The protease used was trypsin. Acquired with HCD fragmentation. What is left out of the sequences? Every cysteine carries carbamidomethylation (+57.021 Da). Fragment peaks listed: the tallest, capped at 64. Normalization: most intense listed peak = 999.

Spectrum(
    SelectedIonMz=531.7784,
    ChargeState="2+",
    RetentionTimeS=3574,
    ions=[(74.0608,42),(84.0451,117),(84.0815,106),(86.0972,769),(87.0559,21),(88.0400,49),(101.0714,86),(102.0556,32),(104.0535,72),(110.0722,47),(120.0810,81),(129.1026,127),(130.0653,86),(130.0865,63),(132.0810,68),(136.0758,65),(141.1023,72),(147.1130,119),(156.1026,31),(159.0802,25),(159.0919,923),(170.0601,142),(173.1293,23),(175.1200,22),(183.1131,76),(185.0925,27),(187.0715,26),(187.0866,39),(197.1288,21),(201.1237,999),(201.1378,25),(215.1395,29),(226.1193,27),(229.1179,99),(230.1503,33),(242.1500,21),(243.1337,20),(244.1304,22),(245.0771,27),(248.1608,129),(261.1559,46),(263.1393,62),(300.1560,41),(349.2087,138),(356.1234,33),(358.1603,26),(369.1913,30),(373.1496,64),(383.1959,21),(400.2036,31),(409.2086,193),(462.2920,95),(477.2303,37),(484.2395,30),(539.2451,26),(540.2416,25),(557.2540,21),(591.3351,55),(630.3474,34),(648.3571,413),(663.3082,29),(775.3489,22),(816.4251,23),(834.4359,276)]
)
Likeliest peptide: DLWGELTTK
Confidence: almost certain, 99%
Modifications: none | Share of listed intensity explained: 77% | Backbone bonds with an ion: 7 of 8 | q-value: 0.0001 | Observed mass: 1061.542 Da | Order not shown by the fragments: D1-L2
Fragment matches:
- Imm-T, 74.0608
- Imm-E-H2O, 84.0451
- Imm-K-NH3, 84.0815
- Imm-L/I, 86.0972
- a1, 88.0400
- Imm-E, 102.0556
- y1-H2O, 129.1026
- y1-NH3, 130.0865
- y1, 147.1130
- Imm-W, 159.0919
- int(GE), 187.0715
- int(LT-H2O), 197.1288
- a2, 201.1237
- int(LT), 215.1395
- b2, 229.1179
- y2-H2O, 230.1503
- int(EL), 243.1337
- y2, 248.1608
- int(GEL), 300.1560
- y3, 349.2087
- int(WGE), 373.1496
- y7-NH3(2+), 409.2086
- y4, 462.2920
- y5, 591.3351
- y6-H2O, 630.3474
- y6, 648.3571
- y7-H2O, 816.4251
- y7, 834.4359